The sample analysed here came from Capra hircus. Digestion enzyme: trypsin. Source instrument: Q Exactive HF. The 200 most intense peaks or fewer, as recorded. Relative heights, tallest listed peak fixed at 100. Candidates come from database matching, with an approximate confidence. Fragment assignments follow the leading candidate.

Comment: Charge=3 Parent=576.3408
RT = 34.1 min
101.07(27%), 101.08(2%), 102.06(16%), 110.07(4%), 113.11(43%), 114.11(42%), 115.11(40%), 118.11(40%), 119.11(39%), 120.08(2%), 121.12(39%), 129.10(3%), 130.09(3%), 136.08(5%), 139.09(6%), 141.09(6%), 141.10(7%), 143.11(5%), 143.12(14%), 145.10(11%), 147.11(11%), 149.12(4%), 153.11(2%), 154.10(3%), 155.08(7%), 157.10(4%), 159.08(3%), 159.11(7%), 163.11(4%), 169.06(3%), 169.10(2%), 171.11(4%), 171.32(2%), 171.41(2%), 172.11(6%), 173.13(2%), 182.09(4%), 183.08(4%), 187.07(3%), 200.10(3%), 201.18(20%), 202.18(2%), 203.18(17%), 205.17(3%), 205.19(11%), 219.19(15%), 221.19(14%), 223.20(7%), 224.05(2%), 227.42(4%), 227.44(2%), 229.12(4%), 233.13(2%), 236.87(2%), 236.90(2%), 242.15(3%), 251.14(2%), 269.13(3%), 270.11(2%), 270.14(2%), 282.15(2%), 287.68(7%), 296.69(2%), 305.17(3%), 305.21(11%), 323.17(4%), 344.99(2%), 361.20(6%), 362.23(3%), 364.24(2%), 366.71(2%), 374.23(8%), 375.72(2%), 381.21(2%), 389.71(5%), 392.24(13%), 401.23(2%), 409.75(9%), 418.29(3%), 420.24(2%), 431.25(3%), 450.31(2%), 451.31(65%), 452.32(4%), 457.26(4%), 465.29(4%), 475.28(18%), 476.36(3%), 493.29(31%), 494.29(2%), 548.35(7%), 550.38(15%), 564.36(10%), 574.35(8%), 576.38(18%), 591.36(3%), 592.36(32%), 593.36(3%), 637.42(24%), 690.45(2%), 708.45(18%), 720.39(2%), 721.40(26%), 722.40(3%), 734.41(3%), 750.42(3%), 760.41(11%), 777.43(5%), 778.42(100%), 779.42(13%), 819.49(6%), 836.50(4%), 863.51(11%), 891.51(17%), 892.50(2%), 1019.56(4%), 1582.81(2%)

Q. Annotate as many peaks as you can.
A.
y1 +K(+304.21)	451.31
y2 +V	550.38
y3 +S	637.42
y4 +A	708.45
y5 +Q	836.50
b1 +(+304.21)-S	392.24
b2 +T	493.29
b3 +V	592.36
b4 +E	721.40
b5 +G	778.42
b6 +I	891.51
b7 +Q	1019.56
y4-H2O	690.45
y5-H2O++	409.75
b2-H2O	475.28
b3-H2O	574.35
b5-H2O	760.41
a2	465.29
a3	564.36
int. GI-CO	143.12
int. AS	159.08
int. EG-H2O	169.06
int. GI	171.11
int. QA-CO	172.11
int. EG	187.07
int. QA	200.10
int. VE	229.12
int. IQ	242.15
immonium Q	101.07
immonium E	102.06
reporter	113.11
reporter	114.11
reporter	115.11
reporter	118.11
reporter	119.11
reporter	121.12
y1 M+1	452.32
b2 M+1	494.29
b3 M+1	593.36
b4 M+1	722.40
b5 M+1	779.42

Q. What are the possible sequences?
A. (+304.21)-STVEGIQASVK(+304.21)
Probability: 99%

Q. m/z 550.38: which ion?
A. m/z 550.38 = y2; the last 2 residues (VK), charge 1+.

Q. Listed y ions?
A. y1, y2, y3, y4 and y5.

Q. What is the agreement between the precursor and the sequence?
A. The m/z calculates to 576.3435, so the error is -4.7 ppm.

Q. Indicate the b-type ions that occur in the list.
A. b1, b2, b3, b4, b5, b6 and b7.